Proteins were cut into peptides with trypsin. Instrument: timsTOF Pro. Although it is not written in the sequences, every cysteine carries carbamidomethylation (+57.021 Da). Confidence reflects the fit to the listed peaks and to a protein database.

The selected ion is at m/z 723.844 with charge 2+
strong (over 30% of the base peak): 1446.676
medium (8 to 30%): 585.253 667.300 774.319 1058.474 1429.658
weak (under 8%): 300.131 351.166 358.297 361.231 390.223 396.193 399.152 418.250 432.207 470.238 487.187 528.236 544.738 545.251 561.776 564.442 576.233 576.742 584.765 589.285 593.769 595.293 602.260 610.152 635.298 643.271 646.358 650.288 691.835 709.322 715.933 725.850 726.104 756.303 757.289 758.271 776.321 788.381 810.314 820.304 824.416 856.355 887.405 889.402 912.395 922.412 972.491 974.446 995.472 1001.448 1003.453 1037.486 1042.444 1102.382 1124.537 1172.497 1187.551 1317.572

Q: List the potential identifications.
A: IFQGNIDNNM[Oxidation]HK
Estimated probability: 99%

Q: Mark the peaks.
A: 300.131 -> QGN internal; 545.251 -> y4; 584.765 -> y10-H2O^2; 585.253 -> y10-NH3^2; 593.769 -> y10^2; 595.293 -> y5-CH4SO; 635.298 -> y11-CH4SO^2; 667.300 -> y11^2; 756.303 -> y6-H2O; 757.289 -> y6-NH3; 774.319 -> y6; 887.405 -> y7; 1001.448 -> y8; 1058.474 -> y9; 1446.676 -> p

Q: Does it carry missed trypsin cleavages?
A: None.